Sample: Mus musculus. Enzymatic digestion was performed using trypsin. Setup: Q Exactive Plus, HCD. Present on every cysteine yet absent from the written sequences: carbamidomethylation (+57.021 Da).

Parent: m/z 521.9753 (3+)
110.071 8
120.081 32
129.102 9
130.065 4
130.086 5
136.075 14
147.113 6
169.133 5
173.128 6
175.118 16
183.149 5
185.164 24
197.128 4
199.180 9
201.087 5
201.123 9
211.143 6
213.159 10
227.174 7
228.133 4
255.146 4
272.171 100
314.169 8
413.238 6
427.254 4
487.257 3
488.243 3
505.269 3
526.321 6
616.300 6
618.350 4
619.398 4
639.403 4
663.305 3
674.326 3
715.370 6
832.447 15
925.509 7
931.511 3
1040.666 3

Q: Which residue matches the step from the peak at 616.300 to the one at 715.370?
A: The spacing comes out at 99.070. That corresponds to valine (V), residue mass 99.068.

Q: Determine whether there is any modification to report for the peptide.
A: No, nothing to report.

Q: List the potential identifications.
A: {"VLEAILPLVQTDPR": "99%"}

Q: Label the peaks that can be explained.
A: [(175.118, "y1+"), (183.149, "int LP-CO"), (185.164, "a2+"), (199.180, "int IL-CO"), (201.087, "int EA"), (211.143, "int LP"), (213.159, "b2+"), (227.174, "int IL"), (228.133, "int VQ"), (255.146, "y2-NH3+"), (272.171, "y2+"), (314.169, "int LEA"), (413.238, "b4+"), (427.254, "int LEAI"), (488.243, "y4+"), (526.321, "b5+"), (616.300, "y5+"), (639.403, "b6+"), (715.370, "y6+"), (925.509, "y8+")]